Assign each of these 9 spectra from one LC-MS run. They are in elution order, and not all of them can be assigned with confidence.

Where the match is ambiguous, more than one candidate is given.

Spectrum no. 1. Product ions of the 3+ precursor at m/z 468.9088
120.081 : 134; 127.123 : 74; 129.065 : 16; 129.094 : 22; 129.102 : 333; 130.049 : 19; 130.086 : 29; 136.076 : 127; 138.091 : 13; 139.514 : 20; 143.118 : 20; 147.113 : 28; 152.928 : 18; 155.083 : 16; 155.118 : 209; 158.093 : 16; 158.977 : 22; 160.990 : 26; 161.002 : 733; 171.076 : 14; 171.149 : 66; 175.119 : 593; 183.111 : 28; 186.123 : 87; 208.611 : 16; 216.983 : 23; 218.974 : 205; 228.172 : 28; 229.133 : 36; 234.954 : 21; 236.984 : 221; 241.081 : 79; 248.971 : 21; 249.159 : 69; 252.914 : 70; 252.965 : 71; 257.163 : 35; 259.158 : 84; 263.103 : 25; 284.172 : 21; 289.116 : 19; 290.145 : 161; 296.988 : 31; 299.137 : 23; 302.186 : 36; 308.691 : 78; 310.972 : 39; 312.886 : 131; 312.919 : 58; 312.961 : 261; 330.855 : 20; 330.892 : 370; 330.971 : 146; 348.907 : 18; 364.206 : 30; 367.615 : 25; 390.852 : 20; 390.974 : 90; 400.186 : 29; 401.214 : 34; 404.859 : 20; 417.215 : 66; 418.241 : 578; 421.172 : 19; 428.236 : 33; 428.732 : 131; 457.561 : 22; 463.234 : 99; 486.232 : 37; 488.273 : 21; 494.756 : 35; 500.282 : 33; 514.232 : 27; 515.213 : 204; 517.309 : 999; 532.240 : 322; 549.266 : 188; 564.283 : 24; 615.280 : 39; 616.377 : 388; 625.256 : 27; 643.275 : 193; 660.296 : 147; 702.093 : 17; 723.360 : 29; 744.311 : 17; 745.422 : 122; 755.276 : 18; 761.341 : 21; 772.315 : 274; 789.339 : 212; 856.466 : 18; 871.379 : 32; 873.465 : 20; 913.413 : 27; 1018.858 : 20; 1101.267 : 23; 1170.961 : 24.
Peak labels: 175.119 -> y1; 290.145 -> y2; 418.241 -> y3; 517.309 -> y4; 259.158 -> y4(2+); 616.377 -> y5; 308.691 -> y5(2+); 745.422 -> y6; 494.756 -> y8(2+); 155.118 -> b1; 302.186 -> b2; 417.215 -> b3; 532.240 -> b4; 660.296 -> b5; 789.339 -> b6; 158.093 -> y1-17; 401.214 -> y3-17; 500.282 -> y4-17; 364.206 -> y6-18(2+); 428.236 -> y7-18(2+); 428.732 -> y7-17(2+); 400.186 -> b3-17; 514.232 -> b4-18; 515.213 -> b4-17; 643.275 -> b5-17; 772.315 -> b6-17; 871.379 -> b7-17; 127.123 -> a1; 761.341 -> a6; 463.234 -> p-17(3+); 228.172 -> VK internal; 263.103 -> FD internal; 120.081 -> imm(F)
Proposed peptide: [Delta:H(2)C(2)]-KFDDQEVVKDR (probable, 90%)
Cleavages seen: 10 of 10
Observed mass: 1403.705 Da

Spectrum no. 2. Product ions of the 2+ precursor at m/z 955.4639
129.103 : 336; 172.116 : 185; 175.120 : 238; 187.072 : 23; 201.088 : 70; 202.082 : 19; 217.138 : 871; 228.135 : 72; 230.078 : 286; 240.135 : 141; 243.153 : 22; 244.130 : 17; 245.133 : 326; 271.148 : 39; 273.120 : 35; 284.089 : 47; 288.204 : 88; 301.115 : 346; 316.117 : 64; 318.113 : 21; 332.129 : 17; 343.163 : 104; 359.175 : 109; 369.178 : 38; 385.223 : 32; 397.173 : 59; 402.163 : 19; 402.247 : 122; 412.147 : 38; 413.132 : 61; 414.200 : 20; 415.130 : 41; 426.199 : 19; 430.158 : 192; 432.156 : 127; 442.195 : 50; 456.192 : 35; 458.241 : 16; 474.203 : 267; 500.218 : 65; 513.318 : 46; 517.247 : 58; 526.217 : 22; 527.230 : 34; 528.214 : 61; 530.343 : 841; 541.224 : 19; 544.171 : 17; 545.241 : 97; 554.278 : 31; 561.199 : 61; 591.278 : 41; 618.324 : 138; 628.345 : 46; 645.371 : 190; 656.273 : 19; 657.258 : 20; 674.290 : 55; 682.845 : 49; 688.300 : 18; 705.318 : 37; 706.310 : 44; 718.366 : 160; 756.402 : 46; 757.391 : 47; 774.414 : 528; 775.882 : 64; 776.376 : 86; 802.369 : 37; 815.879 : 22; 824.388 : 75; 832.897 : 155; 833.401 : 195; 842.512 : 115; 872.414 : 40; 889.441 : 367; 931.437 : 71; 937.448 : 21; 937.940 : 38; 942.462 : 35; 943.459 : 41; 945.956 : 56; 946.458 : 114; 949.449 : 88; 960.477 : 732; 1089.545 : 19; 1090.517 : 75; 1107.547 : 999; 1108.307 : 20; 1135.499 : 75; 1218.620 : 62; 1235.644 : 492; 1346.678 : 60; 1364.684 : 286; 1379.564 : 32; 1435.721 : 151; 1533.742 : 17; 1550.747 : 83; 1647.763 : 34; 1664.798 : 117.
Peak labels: 175.120 -> y1; 288.204 -> y2; 402.247 -> y3; 530.343 -> y4; 645.371 -> y5; 774.414 -> y6; 889.441 -> y7; 960.477 -> y8; 1107.547 -> y9; 554.278 -> y9(2+); 1235.644 -> y10; 618.324 -> y10(2+); 1364.684 -> y11; 682.845 -> y11(2+); 1435.721 -> y12; 718.366 -> y12(2+); 1550.747 -> y13; 775.882 -> y13(2+); 1664.798 -> y14; 832.897 -> y14(2+); 245.133 -> b2; 359.175 -> b3; 474.203 -> b4; 545.241 -> b5; 674.290 -> b6; 949.449 -> b8; 385.223 -> y3-17; 513.318 -> y4-17; 628.345 -> y5-17; 756.402 -> y6-18; 757.391 -> y6-17; 872.414 -> y7-17; 942.462 -> y8-18; 943.459 -> y8-17; 1089.545 -> y9-18; 1090.517 -> y9-17; 1218.620 -> y10-17; 1346.678 -> y11-18; 1647.763 -> y14-17; 824.388 -> y14-17(2+); 456.192 -> b4-18; 527.230 -> b5-18; 528.214 -> b5-17; 656.273 -> b6-18; 657.258 -> b6-17; 931.437 -> b8-18; 217.138 -> a2; 517.247 -> a5; 945.956 -> p-18(2+); 946.458 -> p-17(2+); 187.072 -> DA internal; 201.088 -> AE internal; 202.082 -> ND-28 internal; 228.135 -> IN internal; 230.078 -> ND internal; 244.130 -> DK internal; 301.115 -> NDA internal; 316.117 -> DAE internal; 343.163 -> IND internal; 414.200 -> INDA internal; 430.158 -> NDAE internal; 833.401 -> y14(2+) iso1
Proposed peptide: MINDAEKFADEDKNLR at M+1 (confident, 99%)
Cleavages seen: 14 of 15
Observed mass: 1908.913 Da (M+1 peak)

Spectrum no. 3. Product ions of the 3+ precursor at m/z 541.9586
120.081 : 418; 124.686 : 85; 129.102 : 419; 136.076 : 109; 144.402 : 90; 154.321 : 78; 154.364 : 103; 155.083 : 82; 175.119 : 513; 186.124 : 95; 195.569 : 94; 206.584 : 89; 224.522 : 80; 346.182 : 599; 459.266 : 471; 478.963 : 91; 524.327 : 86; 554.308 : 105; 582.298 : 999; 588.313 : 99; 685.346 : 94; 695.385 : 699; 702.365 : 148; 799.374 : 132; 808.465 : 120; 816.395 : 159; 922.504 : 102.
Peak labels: 175.119 -> y1; 346.182 -> y3; 459.266 -> y4; 588.313 -> y5; 816.395 -> y7; 582.298 -> b5; 695.385 -> b6; 808.465 -> b7; 922.504 -> b8; 799.374 -> y7-17
Proposed peptide: [Delta:H(2)C(2)]-NGRVEILNNELGNR (likely, 80%)
Observed mass: 1622.854 Da

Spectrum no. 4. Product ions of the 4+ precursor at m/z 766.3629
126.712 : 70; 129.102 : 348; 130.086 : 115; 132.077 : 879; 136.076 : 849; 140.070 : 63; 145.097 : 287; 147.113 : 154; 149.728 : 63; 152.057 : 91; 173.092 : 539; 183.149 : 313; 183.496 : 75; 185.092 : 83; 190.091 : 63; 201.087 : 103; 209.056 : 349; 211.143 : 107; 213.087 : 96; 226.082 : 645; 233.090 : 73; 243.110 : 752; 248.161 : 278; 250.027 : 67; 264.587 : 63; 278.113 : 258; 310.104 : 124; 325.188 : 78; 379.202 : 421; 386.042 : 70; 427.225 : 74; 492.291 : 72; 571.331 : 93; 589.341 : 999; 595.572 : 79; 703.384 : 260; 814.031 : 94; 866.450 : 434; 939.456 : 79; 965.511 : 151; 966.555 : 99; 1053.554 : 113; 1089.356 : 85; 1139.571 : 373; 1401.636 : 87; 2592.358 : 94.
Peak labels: 147.113 -> y1; 248.161 -> y2; 379.202 -> y3; 492.291 -> y4; 589.341 -> y5; 703.384 -> y6; 866.450 -> y7; 965.511 -> y8; 1139.571 -> y10; 243.110 -> b2; 129.102 -> y1-18; 130.086 -> y1-17; 571.331 -> y5-18; 1401.636 -> y24-17(2+); 226.082 -> b2-17; 145.097 -> TA-28 internal; 173.092 -> TA internal; 183.149 -> PI-28 internal; 201.087 -> AE internal; 211.143 -> PI internal; 278.113 -> YN internal; 325.188 -> NPI internal; 136.076 -> imm(Y)
Proposed peptide: NQTAETEEYNEKEKDISSVYNPIMTK at M+1 (probable, 85%)
Cleavages seen: 10 of 25
Observed mass: 3061.422 Da (M+1 peak)

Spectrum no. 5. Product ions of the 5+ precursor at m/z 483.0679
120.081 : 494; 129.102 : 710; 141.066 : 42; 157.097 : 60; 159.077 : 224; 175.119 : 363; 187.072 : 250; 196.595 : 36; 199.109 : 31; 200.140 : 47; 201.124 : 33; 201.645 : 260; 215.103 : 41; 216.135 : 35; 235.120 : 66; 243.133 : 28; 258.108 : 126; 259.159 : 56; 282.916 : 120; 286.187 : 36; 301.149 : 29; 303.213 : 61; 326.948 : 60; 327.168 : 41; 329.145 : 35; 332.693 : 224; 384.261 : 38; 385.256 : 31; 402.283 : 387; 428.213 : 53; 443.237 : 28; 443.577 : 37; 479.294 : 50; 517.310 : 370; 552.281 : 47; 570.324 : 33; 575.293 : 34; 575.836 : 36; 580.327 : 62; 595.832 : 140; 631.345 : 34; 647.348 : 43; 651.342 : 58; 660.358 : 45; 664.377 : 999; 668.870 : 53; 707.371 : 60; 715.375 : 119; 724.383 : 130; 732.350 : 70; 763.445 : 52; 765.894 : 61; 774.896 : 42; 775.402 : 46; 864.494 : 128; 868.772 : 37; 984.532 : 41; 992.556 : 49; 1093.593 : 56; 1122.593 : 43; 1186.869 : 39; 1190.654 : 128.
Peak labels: 175.119 -> y1; 303.213 -> y2; 402.283 -> y3; 201.645 -> y3(2+); 517.310 -> y4; 259.159 -> y4(2+); 664.377 -> y5; 332.693 -> y5(2+); 763.445 -> y6; 864.494 -> y7; 992.556 -> y8; 1093.593 -> y9; 1190.654 -> y10; 595.832 -> y10(2+); 443.237 -> y11(3+); 157.097 -> b2; 428.213 -> b5; 286.187 -> y2-17; 385.256 -> y3-17; 647.348 -> y5-17; 129.102 -> a2; 159.077 -> GE-28 internal; 187.072 -> GE internal; 199.109 -> PT internal; 200.140 -> AK internal; 201.124 -> TV internal; 215.103 -> DV internal; 235.120 -> HP internal; 243.133 -> LE internal; 258.108 -> GEA internal; 327.168 -> PTQ internal; 329.145 -> GEAA internal; 384.261 -> AAKL internal; 120.081 -> imm(F)
Proposed peptide: VGEAAKLEATLHPTQTVFDVKR at M+1 (confident, 99%)
Cleavages seen: 13 of 21
Observed mass: 2410.303 Da (M+1 peak)

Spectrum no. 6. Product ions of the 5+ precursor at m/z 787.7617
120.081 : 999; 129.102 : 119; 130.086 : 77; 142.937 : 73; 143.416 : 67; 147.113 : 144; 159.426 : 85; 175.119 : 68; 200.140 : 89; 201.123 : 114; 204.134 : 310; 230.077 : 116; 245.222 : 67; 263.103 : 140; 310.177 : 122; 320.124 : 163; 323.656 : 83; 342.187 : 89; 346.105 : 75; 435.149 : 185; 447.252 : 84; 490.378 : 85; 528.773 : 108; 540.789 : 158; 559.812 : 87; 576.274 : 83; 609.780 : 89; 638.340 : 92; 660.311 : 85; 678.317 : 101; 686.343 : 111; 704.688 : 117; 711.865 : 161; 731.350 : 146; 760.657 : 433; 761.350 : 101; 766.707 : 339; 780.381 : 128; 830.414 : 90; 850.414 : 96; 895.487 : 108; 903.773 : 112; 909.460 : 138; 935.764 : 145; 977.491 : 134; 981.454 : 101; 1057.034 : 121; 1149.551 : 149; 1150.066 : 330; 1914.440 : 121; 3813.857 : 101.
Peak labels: 147.113 -> y1; 310.177 -> y2; 638.340 -> y5; 895.487 -> y7; 540.789 -> y9(2+); 711.865 -> y12(2+); 780.381 -> y13(2+); 977.491 -> y17(2+); 704.688 -> y19(3+); 1149.551 -> y21(2+); 766.707 -> y21(3+); 320.124 -> b3; 435.149 -> b4; 129.102 -> y1-18; 130.086 -> y1-17; 230.077 -> ND internal; 263.103 -> FD internal; 120.081 -> imm(F)
Proposed peptide: N[Deamidated]GFDLNDDTTNSNNLGEGTHSAVHNLDGQKESQLYK at M+1 (probable, 90%)
Cleavages seen: 12 of 35
Observed mass: 3933.772 Da (M+1 peak)

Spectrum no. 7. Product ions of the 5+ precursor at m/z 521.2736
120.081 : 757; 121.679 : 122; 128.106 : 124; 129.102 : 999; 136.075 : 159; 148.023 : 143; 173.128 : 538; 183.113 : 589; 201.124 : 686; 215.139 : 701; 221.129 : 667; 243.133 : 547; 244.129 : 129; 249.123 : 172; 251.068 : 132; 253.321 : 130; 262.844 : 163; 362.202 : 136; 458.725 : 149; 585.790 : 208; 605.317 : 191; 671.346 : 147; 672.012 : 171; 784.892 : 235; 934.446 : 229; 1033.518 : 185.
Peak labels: 362.202 -> y4; 934.446 -> y9; 1033.518 -> y10; 585.790 -> y11(2+); 784.892 -> y15(2+); 671.346 -> y19(3+); 243.133 -> b2; 129.102 -> y1-18; 458.725 -> y9-18(2+); 215.139 -> a2; 173.128 -> VT-28 internal; 183.113 -> VT-18 internal; 201.124 -> VT internal; 221.129 -> TF-28 internal; 244.129 -> DK internal; 249.123 -> TF internal; 120.081 -> imm(F)
Proposed peptide: IEVTFTVDKN[Deamidated]GILHVEAEDKGTGK at M+1 (probable, 90%)
Cleavages seen: 7 of 23
Observed mass: 2601.332 Da (M+1 peak)

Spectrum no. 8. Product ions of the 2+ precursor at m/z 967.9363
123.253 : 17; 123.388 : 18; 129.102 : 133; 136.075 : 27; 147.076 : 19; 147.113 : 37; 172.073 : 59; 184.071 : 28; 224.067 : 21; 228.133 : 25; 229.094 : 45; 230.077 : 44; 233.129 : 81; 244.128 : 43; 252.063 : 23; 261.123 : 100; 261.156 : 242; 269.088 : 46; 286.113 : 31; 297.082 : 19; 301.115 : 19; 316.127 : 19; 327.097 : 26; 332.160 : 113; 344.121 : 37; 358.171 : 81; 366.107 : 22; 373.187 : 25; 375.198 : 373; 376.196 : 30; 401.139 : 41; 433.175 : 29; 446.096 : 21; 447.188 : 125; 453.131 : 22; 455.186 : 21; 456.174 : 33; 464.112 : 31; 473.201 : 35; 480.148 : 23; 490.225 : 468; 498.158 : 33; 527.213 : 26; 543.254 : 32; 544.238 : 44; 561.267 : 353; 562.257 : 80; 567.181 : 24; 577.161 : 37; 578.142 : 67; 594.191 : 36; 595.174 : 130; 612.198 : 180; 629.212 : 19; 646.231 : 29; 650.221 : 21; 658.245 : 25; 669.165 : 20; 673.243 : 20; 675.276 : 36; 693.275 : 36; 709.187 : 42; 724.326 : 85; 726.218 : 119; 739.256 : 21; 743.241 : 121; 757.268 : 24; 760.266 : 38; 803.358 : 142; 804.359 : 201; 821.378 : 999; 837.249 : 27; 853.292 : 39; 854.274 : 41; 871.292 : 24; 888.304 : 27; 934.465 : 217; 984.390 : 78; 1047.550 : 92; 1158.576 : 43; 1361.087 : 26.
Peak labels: 147.113 -> y1; 261.156 -> y2; 375.198 -> y3; 490.225 -> y4; 561.267 -> y5; 724.326 -> y6; 821.378 -> y7; 934.465 -> y8; 1047.550 -> y9; 172.073 -> b2; 286.113 -> b3; 401.139 -> b4; 760.266 -> b7; 129.102 -> y1-18; 244.128 -> y2-17; 358.171 -> y3-17; 473.201 -> y4-17; 544.238 -> y5-17; 804.359 -> y7-17; 1158.576 -> y10-17; 269.088 -> b3-17; 498.158 -> b5-17; 612.198 -> b6-17; 743.241 -> b7-17; 871.292 -> b8-17; 984.390 -> b9-17; 229.094 -> NN internal; 230.077 -> ND internal; 233.129 -> PY-28 internal; 261.123 -> PY internal; 301.115 -> AN[Deamidated]N internal; 332.160 -> PYA internal; 344.121 -> NDN internal; 447.188 -> PYAN[Deamidated] internal; 675.276 -> PYAN[Deamidated]NN internal; 136.075 -> imm(Y)
Proposed peptide: NGNDNNMQLLPYAN[Deamidated]NNK (likely, 80%); or NGNDNNMQLLPYANN[Deamidated]NK (unlikely, 15%)
Observed mass: 1933.858 Da

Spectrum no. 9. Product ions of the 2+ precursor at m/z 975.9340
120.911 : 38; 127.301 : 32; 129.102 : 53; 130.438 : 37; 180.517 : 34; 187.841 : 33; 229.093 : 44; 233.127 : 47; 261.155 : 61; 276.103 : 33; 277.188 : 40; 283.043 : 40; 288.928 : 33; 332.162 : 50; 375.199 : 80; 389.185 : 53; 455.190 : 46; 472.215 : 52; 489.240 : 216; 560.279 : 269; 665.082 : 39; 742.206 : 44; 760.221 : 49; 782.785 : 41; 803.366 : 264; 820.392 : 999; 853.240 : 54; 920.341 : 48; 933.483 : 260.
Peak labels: 261.155 -> y2; 375.199 -> y3; 489.240 -> y4; 560.279 -> y5; 820.392 -> y7; 933.483 -> y8; 129.102 -> y1-18; 472.215 -> y4-17; 803.366 -> y7-17; 760.221 -> b7-17; 229.093 -> NN internal; 276.103 -> M[Oxidation]Q internal; 332.162 -> PYA internal; 389.185 -> M[Oxidation]QL internal
Proposed peptide: N[Deamidated]GNDNNM[Oxidation]QLLPYANNNK (likely, 65%); or NGNDN[Deamidated]NM[Oxidation]QLLPYANNNK (unlikely, 10%); or NGN[Deamidated]DNNM[Oxidation]QLLPYANNNK (unlikely, 10%)
Observed mass: 1949.853 Da

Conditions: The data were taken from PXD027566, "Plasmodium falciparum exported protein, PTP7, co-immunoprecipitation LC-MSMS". The sample analysed here came from Plasmodium falciparum 3D7. Trophozoite-infected RBCs lysed in 1% Triton X-100; GFP-Trap pull-down; on-bead elution with formic acid/trifluoroethanol, TCEP reduction, trypsin digestion; ESI LC-MS/MS on Q Exactive HF. Sample conditions: material: infected red blood cells, mid-trophozoite stage; genotype: PTP7-GFP endogenous tag; treatment: GFP-Trap pull-down of PTP7-GFP; time: mid-trophozoite stage; medium: RPMI 1640 with human serum and AlbuMAX II, human red blood cells; extract: co-immunoprecipitation eluate (GFP-Trap). The digesting enzyme was trypsin. The spectra were recorded on Q Exactive HF.